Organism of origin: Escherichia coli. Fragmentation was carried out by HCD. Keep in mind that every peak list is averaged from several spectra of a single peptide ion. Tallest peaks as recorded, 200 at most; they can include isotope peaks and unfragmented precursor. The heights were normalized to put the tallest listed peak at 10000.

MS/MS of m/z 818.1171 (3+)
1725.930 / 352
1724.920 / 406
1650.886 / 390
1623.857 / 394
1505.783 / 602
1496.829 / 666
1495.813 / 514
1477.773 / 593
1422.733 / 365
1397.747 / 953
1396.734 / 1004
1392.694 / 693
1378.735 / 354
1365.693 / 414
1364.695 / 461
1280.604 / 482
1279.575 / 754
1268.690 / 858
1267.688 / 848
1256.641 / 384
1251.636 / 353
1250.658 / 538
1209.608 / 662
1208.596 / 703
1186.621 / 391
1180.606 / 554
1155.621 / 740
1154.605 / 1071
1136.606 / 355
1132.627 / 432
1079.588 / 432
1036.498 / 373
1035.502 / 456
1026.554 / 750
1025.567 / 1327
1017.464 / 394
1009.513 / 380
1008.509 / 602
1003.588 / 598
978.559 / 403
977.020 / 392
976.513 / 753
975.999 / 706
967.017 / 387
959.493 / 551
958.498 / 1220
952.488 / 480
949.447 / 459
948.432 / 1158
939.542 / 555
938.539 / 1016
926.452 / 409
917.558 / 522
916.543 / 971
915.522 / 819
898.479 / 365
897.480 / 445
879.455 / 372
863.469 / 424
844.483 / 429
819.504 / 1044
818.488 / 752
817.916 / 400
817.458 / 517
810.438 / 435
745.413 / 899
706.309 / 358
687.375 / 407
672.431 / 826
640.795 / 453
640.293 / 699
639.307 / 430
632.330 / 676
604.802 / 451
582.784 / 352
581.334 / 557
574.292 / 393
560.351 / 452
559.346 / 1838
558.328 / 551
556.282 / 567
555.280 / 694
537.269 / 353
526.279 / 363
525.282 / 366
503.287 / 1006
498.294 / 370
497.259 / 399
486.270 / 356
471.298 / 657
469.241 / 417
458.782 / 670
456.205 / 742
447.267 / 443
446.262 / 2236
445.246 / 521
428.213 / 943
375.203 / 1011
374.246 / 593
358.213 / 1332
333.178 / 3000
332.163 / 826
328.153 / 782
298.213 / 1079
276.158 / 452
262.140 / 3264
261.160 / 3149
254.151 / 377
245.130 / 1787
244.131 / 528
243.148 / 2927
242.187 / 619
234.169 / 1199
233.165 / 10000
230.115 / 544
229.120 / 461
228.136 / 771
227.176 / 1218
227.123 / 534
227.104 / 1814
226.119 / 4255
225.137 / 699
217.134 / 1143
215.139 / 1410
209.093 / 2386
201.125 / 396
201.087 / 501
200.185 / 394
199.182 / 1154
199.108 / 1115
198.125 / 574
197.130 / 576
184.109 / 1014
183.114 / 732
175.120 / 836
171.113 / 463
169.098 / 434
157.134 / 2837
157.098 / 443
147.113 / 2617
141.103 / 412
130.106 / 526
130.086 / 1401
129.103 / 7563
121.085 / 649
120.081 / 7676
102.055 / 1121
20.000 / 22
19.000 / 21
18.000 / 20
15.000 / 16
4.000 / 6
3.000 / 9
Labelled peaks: 129.103 y1-H2O | 157.134 a2 | 147.113 y1 | 130.086 y1-NH3 | 102.055 immonium E | 298.213 b3 | 503.287 y4 | 745.413 y6 | 915.522 y8 | 632.330 y5 | 130.106 y1-H2O isotope | 276.158 y2 | 844.483 y7 | 498.294 b5
Candidates:
#1 ALIAELKPEM[+15.9949]SGPALAVIENLEK: probable
Molecular formula: C109H186N26O35S
Calculated mass: 2451.3295 Da
Matched intensity: 15%
Bond coverage: 9 of 22
Order taken from the database: A1-I3, A4-E5, L6-L15, N20-L21